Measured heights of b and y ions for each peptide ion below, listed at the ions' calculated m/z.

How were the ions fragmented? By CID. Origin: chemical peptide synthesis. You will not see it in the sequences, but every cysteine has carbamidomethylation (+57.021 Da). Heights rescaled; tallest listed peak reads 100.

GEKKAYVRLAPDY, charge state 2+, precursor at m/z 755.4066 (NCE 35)
297.108 5 y2
315.166 2 b3
394.161 30 y3
443.261 4 b4
465.198 6 y4
514.298 9 b5
558.830 20 b10++
598.327 16 y10++
607.356 7 b11++
662.375 75 y11++
664.870 100 b12++
677.362 6 b6
734.383 11 y6
776.430 6 b7
833.452 17 y7
932.531 6 b8
996.515 38 y8
1045.615 9 b9
1067.552 69 y9
1116.652 79 b10
1195.647 26 y10

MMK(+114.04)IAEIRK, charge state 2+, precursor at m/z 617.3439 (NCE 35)
263.088 4 b2
303.214 22 y2
345.177 1 b5++
416.298 92 y3
486.303 86 y7++
505.226 77 b3
544.291 24 b8++
545.341 39 y4
551.824 54 y8++
689.347 18 b5
729.462 100 y6
818.390 22 b6
931.474 17 b7
971.600 30 y7
1087.575 11 b8
1102.640 3 y8

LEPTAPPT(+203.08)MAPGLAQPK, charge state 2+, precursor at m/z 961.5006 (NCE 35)
372.224 1 y3
441.234 1 b4
512.271 49 b5
556.345 1 y5
609.324 2 b6
706.377 70 b7
710.420 8 y7
741.387 3 y13++
781.457 4 y8
840.437 100 y15++
904.959 4 y16++
912.497 4 y9
1010.504 2 b8
1313.677 2 y11
1410.730 76 y12
1481.767 1 y13
1678.836 1 b15

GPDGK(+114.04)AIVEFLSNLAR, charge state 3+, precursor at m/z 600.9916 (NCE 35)
175.119 3 y1
246.156 15 y2
270.108 2 b3
327.130 2 b4
337.203 4 y6++
359.240 9 y3
377.198 3 b7++
410.737 9 y7++
426.732 10 b8++
473.283 33 y4
475.259 6 y8++
491.254 14 b9++
524.793 8 y9++
560.315 100 y5
564.788 44 b10++
569.268 9 b5
581.335 1 y10++
621.330 29 b11++
640.305 5 b6
664.846 15 b12++
673.399 35 y6
721.867 9 b13++
737.922 2 y12++
753.389 19 b7
766.433 4 y13++
778.409 15 b14++
813.928 12 b15++
820.468 21 y7
823.947 6 y14++
852.457 14 b8
949.510 8 y8
981.500 9 b9
1048.579 1 y9
1128.568 4 b10